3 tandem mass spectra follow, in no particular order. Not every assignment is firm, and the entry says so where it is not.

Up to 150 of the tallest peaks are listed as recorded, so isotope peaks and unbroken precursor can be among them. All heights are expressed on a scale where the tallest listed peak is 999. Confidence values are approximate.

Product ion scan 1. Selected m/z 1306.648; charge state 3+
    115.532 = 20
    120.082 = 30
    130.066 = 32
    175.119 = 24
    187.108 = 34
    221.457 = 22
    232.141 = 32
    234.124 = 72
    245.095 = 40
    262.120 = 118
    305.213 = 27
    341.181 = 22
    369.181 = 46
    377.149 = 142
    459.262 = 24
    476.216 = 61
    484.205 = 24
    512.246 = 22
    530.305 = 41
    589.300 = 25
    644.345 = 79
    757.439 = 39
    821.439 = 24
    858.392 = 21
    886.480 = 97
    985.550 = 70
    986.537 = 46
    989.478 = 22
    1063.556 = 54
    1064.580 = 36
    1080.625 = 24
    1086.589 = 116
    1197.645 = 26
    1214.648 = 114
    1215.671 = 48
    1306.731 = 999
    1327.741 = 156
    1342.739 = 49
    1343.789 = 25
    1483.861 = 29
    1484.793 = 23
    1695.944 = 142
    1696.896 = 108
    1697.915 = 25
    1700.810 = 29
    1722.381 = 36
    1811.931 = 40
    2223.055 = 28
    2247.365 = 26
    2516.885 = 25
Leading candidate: unidentified
Precursor neutral mass: 3916.922 Da

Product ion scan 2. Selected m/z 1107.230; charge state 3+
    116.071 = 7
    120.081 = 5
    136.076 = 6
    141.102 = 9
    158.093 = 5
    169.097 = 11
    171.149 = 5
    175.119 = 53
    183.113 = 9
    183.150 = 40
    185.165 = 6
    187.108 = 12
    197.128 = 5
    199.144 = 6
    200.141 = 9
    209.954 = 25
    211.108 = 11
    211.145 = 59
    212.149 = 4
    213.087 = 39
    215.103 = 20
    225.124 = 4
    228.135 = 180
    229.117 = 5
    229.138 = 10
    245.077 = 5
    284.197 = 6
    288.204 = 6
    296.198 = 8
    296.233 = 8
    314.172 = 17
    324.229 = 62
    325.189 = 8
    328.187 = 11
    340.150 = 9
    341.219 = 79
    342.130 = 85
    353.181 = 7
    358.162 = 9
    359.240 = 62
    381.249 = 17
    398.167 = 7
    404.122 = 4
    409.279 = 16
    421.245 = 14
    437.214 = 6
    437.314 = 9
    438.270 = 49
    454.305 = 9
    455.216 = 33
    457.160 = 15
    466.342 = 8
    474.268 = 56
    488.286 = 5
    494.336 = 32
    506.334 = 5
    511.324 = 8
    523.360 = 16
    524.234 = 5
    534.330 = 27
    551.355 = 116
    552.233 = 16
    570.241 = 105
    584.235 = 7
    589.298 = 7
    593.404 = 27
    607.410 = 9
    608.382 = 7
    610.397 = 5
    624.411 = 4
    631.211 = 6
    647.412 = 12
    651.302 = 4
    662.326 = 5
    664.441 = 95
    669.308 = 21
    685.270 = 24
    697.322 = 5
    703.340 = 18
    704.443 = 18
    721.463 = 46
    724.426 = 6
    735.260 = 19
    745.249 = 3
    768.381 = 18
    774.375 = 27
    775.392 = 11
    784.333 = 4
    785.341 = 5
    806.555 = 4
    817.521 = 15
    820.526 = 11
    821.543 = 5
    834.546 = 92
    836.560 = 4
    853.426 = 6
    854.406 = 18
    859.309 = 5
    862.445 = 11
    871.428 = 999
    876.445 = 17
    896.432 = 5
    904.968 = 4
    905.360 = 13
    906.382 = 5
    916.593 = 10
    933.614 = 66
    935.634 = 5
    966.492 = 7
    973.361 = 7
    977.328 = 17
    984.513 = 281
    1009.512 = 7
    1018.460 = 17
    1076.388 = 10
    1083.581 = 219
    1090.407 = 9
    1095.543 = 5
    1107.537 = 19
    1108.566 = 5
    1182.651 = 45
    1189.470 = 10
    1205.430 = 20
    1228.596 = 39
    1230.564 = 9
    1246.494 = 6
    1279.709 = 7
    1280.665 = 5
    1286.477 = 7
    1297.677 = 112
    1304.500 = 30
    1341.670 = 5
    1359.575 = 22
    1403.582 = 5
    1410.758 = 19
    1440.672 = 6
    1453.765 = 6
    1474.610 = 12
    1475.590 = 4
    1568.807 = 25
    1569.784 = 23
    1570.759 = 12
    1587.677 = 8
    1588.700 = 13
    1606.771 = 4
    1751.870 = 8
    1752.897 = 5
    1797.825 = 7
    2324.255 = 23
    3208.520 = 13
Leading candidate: no reliable match
Precursor neutral mass: 3318.668 Da

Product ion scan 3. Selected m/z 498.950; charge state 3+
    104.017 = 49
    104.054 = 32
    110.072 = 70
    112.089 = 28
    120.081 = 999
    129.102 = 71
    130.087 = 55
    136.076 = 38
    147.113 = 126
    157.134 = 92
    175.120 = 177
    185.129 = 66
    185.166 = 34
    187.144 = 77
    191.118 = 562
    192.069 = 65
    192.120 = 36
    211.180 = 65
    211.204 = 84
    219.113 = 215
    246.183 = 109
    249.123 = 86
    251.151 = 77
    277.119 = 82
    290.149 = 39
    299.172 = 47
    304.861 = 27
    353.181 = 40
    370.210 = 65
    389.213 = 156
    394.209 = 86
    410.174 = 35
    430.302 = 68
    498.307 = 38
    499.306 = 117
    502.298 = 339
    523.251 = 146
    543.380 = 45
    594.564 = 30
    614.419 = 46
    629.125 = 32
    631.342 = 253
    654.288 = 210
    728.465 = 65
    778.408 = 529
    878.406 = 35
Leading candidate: IHE(me)EMINALAIVK [0.85]
Elemental formula: C67H115N17O19S | Explained intensity: 23% | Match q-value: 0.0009 | Precursor neutral mass: 1493.828 Da
Ion assignments: [(104.054, "immonium M"), (110.072, "immonium H"), (129.102, "y1-H2O"), (130.087, "y1-NH3"), (147.113, "y1"), (246.183, "y2"), (251.151, "b2"), (299.172, "internal-INA"), (370.210, "internal-NALA"), (394.209, "b3"), (430.302, "y4"), (523.251, "b4"), (543.380, "y5"), (614.419, "y6"), (654.288, "b5"), (728.465, "y7")]

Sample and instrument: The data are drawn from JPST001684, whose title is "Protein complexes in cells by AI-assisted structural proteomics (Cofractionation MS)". Species: Bacillus subtilis subsp. subtilis str. 168. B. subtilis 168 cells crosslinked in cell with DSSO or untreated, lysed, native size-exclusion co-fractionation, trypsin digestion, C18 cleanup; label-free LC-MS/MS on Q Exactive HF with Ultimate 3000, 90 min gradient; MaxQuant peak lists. Proteins were proteolysed with trypsin.